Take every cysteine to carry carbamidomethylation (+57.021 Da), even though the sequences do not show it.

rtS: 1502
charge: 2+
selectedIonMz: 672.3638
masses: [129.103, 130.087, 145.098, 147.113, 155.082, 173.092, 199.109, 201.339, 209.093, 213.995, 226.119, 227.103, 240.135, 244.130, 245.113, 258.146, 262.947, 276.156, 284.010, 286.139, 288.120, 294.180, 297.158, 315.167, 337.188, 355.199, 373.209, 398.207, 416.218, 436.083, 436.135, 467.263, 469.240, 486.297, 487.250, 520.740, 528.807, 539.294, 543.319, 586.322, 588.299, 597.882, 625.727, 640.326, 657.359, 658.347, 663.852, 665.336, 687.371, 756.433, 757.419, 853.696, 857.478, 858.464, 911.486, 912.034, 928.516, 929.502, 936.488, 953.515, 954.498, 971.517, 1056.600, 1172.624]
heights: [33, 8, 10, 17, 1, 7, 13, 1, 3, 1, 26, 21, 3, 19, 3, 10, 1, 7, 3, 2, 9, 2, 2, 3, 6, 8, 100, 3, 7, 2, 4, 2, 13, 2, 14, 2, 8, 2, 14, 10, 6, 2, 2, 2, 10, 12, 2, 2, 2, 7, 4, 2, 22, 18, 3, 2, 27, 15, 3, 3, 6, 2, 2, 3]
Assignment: TADKATVNGLPEK
Reliability: 0.99
Modified residues: none; Elemental formula: C57H98N16O21; Monoisotopic mass: 1342.7092 Da; Error: +2.8 ppm; Explained intensity: 78%; Source protein: Leukocyte-associated immunoglobulin-like receptor 1 (LAIR1, Q6GTX8); Neutral mass: 1342.713 Da; Order not fixed by the main ion series: T1-A2
Assignments: 373.209 is y3 | 129.103 is y1-H2O | 928.516 is y9 | 857.478 is y8 | 227.103 is internal PE | 244.130 is internal DK | 147.113 is y1 | 487.250 is b5 | 543.319 is y5 | 469.240 is b5-H2O | 199.109 is internal PE-CO | 657.359 is y6 | 586.322 is y11^2 | 258.146 is y2-H2O | 145.098 is a2 | 288.120 is b3 | 130.087 is y1-NH3 | 355.199 is y3-H2O | 528.807 is y10^2 | 276.156 is y2 | 416.218 is b4 | 756.433 is y7 | 173.092 is b2 | 954.498 is b10-NH3 | 588.299 is b6 | 911.486 is y9-NH3 | 315.167 is internal ADK | 209.093 is internal PE-H2O | 953.515 is b10-H2O | 398.207 is b4-H2O | 663.852 is p-NH3^2 | 640.326 is y6-NH3 | 286.139 is b6-NH3^2 | 971.517 is b10 | 486.297 is y4 | 687.371 is b7 | 1056.600 is y10 | 155.082 is b2-H2O

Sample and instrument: Organism(s): Homo sapiens. Digestion of the proteins employed trypsin. Which fragmentation method? HCD.